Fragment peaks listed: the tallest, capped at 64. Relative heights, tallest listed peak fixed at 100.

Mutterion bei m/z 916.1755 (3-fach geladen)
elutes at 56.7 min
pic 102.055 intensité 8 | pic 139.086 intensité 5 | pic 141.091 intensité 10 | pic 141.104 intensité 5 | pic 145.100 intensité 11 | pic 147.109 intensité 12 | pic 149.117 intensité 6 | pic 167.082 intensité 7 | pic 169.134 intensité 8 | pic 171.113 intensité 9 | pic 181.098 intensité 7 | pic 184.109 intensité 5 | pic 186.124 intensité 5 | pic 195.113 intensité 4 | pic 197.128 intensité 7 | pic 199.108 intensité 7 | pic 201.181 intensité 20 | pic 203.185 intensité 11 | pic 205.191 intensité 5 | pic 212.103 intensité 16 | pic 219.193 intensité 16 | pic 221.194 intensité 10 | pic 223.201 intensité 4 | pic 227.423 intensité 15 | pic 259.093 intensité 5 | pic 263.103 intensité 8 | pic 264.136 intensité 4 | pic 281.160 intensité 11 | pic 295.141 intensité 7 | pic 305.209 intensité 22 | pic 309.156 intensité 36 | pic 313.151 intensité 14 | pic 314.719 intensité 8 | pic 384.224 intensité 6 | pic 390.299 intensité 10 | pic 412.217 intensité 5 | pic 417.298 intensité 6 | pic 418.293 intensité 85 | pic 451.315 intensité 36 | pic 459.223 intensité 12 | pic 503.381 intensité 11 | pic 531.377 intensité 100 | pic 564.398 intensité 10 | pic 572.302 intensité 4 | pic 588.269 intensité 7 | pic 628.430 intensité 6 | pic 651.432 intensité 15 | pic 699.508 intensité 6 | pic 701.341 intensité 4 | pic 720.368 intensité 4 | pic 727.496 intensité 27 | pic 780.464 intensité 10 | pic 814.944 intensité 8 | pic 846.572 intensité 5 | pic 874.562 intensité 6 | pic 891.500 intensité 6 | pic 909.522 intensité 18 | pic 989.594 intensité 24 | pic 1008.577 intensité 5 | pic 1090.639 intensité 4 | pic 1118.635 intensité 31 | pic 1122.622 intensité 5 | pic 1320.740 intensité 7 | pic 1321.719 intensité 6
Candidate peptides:
1) [iTRAQ8plex]-ILPVFDEPPNPTNVEESLK[iTRAQ8plex]	99%
Mods: an iTRAQ 8-plex tag on the N-terminus and an iTRAQ 8-plex tag on K19
Elemental formula: C111[13C]14H200N28[15N]2O38
Mass error: -0.1 ppm
Share of listed intensity explained: 74%
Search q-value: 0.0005
What each peak is: 451.315 is y1, 564.398 is y2, 651.432 is y3, 780.464 is y4, 909.522 is y5, 1008.577 is y6, 1122.622 is y7, 1320.740 is y9, 814.944 is y12^2+, 418.293 is b1, 531.377 is b2, 628.430 is b3, 727.496 is b4, 874.562 is b5, 989.594 is b6, 1118.635 is b7, 891.500 is y5-18, 390.299 is a1, 503.381 is a2, 846.572 is a5, 1090.639 is a7, 169.134 is int PV-28, 171.113 is int PT-28, 181.098 is int PT-18, 184.109 is int PN-28, 195.113 is int PP, 197.128 is int PV, 199.108 is int PT, 212.103 is int PN, 263.103 is int FD, 295.141 is int NPT-18, 309.156 is int PPN, 313.151 is int NPT, 412.217 is int PTNV, 459.223 is int PVFD, 102.055 is immonium E, 305.209 is tag ion

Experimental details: The sample under study is from Capra hircus. Sample conditions: strain: Anhui white goat; material: ovary; itraq mix: prepubertal and pubertal ovaries. Proteins were digested with trypsin. The peptides were measured on Q Exactive HF.